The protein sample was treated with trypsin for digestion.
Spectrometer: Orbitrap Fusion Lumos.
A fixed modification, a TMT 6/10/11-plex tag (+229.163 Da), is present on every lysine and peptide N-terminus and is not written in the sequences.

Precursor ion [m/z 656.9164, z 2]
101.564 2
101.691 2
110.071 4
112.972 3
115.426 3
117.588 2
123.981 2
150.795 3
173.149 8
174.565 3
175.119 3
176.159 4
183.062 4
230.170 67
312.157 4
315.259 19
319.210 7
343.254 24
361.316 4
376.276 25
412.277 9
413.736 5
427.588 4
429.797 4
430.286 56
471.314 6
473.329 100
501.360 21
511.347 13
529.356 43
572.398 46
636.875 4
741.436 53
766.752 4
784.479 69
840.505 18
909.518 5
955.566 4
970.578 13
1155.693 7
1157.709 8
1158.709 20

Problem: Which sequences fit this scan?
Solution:
1) LSVPDVPK - near certain

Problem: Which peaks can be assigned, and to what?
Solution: 230.170 cleaved tag, 312.157 int. VPD, 315.259 a1+, 343.254 b1+, 376.276 y1+, 412.277 b2-H2O+, 430.286 b2+, 473.329 y2+, 501.360 a3+, 511.347 b3-H2O+, 529.356 b3+, 572.398 y3+, 741.436 b5+, 784.479 y5+, 840.505 b6+, 970.578 y7+